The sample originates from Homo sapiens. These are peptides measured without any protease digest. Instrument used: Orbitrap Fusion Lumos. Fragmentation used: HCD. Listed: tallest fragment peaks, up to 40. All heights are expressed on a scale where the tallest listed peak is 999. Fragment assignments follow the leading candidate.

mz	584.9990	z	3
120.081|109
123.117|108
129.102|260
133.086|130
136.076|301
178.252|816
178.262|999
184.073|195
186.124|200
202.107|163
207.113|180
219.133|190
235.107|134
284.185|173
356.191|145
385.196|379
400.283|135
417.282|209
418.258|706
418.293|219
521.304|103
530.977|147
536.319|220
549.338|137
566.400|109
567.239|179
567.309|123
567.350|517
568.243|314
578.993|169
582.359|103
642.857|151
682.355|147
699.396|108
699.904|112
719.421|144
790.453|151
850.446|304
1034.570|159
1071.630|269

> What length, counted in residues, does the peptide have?
Number of residues: 16.

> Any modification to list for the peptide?
None to report.

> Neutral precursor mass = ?
The value is 1751.975 Da, the product of (m/z − 1.00728) and 3.

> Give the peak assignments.
ion	m/z
y2 +SL	219.13
y3 +H	356.19
y5 +LI	582.36
y6 +H	719.42
y7 +A	790.45
y10 +PAI	1071.63
y10++	536.32
b2 +YA	235.11
b6	682.36
b8 +PA	850.45
b10 +IA	1034.57
b12++ +HL	642.86
b13++ +I	699.40
a2	207.11
p-H2O+++	578.99
immonium Y	136.08

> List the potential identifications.
YAGKYVPAIAHLIHSL - 99%

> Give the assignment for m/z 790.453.
For m/z 790.453, the assignment is y7: the last 7 residues (AHLIHSL), charge 1+.